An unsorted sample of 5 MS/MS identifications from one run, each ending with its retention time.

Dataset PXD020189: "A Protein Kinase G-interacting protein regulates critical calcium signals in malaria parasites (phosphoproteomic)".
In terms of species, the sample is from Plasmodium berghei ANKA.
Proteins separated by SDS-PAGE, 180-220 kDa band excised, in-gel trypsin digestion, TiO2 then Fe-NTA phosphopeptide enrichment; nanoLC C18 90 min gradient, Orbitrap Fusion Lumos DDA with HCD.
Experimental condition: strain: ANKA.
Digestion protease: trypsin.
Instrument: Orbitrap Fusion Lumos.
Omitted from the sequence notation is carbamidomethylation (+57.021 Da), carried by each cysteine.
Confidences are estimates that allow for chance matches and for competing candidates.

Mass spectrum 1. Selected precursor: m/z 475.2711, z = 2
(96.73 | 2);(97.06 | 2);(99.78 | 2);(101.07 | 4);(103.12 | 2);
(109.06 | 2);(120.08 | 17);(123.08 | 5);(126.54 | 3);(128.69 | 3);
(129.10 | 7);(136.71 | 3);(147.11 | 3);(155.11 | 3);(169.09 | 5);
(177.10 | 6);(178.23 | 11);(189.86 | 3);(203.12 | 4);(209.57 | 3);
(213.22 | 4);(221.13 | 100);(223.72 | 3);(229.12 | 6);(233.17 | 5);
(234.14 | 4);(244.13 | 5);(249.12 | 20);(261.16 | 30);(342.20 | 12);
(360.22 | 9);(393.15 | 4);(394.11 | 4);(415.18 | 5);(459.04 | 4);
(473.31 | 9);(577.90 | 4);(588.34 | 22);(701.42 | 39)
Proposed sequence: TFLDLVNK
Match probability: 99%
Annotation: 221.13 a2+; 701.42 y6+; 261.16 y2+; 588.34 y5+; 249.12 b2+; 120.08 imm(F); 342.20 int. LDL; 360.22 y3+; 473.31 y4+; 129.10 y1-H2O+; 229.12 int. LD; 244.13 y2-NH3+; 147.11 y1+
tR = 60.2 min

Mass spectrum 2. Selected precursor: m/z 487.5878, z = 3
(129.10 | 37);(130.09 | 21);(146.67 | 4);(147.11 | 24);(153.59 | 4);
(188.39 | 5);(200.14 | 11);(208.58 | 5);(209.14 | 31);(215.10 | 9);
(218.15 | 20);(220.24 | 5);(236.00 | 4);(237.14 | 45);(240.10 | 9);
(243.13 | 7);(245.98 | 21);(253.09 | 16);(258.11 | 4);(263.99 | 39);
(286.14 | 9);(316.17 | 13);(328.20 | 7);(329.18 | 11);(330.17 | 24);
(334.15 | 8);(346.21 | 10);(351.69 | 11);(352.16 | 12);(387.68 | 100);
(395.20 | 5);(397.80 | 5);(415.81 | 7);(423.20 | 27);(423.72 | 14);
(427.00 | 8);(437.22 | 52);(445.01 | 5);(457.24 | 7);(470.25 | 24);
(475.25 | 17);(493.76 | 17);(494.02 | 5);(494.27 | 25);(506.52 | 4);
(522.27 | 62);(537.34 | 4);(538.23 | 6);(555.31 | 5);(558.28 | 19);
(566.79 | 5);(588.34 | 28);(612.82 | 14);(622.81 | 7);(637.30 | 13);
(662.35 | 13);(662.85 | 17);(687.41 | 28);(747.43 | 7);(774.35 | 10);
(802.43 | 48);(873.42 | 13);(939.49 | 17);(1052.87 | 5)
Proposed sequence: HVDAVHDVIEQAK
Match probability: 99%
Annotation: 387.68 b7++; 522.27 b5+; 437.22 b8++; 802.43 y7+; 237.14 b2+; 129.10 y1-H2O+; 209.14 a2+; 588.34 y5+; 687.41 y6+; 423.20 b4+; 494.27 a5+; 330.17 b6++; 470.25 y8++; 147.11 y1+; 130.09 y1-NH3+; 218.15 y2+; 558.28 b10++; 493.76 b9++; 939.49 y8+; 662.85 y12++ iso1; 475.25 y4+; 253.09 int. HD; 612.82 y11++; 873.42 b8+; 662.35 y12++; 352.16 b3+; 329.18 y3-NH3+; 200.14 y2-H2O+; 346.21 y3+; 774.35 b7+; 286.14 int. VDA; 215.10 int. VD; 240.10 int. EQ-H2O; 334.15 b3-H2O+; 328.20 y3-H2O+; 243.13 int. IE; 395.20 a4+; 555.31 y10++; 258.11 int. EQ
tR = 38.5 min

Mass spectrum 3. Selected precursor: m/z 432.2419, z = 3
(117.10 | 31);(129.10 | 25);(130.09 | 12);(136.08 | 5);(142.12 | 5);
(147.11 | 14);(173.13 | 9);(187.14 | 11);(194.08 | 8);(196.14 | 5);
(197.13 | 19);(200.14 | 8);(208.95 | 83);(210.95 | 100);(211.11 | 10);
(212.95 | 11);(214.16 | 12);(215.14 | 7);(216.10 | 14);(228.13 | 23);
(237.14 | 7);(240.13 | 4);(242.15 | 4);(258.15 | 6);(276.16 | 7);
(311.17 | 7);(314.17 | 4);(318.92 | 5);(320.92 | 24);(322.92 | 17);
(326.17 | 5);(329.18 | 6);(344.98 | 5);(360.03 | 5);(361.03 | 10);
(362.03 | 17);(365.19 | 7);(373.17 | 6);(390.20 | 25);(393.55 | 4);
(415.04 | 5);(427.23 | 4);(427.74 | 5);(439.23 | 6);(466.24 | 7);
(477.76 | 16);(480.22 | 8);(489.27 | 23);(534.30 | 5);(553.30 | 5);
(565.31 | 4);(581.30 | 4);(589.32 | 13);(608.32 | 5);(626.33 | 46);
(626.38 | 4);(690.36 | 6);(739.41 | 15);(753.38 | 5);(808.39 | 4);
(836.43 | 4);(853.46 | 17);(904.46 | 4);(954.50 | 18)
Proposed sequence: VQLTNIHVNEK
Match probability: 99%
Annotation: 626.33 y5+; 390.20 y3+; 129.10 y1-H2O+; 489.27 y4+; 228.13 b2+; 954.50 y8+; 853.46 y7+; 477.76 y8++; 739.41 y6+; 147.11 y1+; 589.32 y10-H2O++; 130.09 y1-NH3+; 211.11 b2-NH3+; 200.14 a2+; 480.22 int. HVNE; 276.16 y2+; 365.19 int. NIH; 311.17 int. LTN-H2O; 466.24 int. TNIH; 329.18 int. LTN; 258.15 y2-H2O+; 373.17 y3-NH3+; 608.32 y5-H2O+; 534.30 y9++; 427.23 y7++; 836.43 y7-NH3+
tR = 39.7 min

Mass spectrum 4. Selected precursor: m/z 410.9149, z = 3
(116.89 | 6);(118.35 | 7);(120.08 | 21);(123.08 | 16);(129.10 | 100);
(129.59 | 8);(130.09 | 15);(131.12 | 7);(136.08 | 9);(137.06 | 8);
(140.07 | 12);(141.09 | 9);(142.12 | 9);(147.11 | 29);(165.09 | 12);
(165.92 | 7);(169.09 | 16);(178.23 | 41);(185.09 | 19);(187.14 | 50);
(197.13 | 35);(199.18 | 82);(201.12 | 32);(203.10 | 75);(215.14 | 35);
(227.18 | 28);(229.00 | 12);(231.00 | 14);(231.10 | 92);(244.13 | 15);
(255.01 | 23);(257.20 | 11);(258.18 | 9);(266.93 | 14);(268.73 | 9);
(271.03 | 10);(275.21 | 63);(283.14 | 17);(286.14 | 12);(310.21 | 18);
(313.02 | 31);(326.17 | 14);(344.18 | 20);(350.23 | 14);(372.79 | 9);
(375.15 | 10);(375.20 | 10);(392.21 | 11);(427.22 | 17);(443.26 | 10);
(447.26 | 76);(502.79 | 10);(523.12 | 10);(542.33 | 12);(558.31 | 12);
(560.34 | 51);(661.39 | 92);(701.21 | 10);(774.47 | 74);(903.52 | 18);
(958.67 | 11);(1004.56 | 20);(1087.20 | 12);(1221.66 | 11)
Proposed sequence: LLTEITLGDKK
Match probability: 99%
Annotation: 129.10 y1-H2O+; 661.39 y6+; 199.18 a2+; 447.26 y4+; 774.47 y7+; 275.21 y2+; 560.34 y5+; 147.11 y1+; 227.18 b2+; 1004.56 y9+; 344.18 int. LTE; 903.52 y8+; 310.21 b3-H2O+; 130.09 y1-NH3+; 326.17 int. LTE-H2O; 542.33 y5-H2O+; 286.14 int. LGD; 257.20 y2-H2O+; 502.79 y9++; 443.26 y8-H2O++; 258.18 y2-NH3+; 129.59 y2-NH3++
tR = 48.9 min

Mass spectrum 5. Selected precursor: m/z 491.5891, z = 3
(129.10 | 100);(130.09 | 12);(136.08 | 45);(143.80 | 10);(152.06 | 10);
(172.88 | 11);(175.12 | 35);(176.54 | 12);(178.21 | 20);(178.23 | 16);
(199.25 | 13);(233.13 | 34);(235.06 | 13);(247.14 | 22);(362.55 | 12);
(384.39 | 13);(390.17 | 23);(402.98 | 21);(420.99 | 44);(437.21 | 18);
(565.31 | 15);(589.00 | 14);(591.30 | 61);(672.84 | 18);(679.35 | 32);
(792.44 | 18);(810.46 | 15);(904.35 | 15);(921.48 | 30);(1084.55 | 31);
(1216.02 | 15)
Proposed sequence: KYPYEINKFDR
Match probability: 99%
Annotation: 591.30 y9++; 136.08 imm(Y); 175.12 y1+; 679.35 y5+; 1084.55 y8+; 921.48 y7+; 390.17 int. PYE; 792.44 y6+; 437.21 y3+; 672.84 y10++; 565.31 y4+
tR = 40.0 min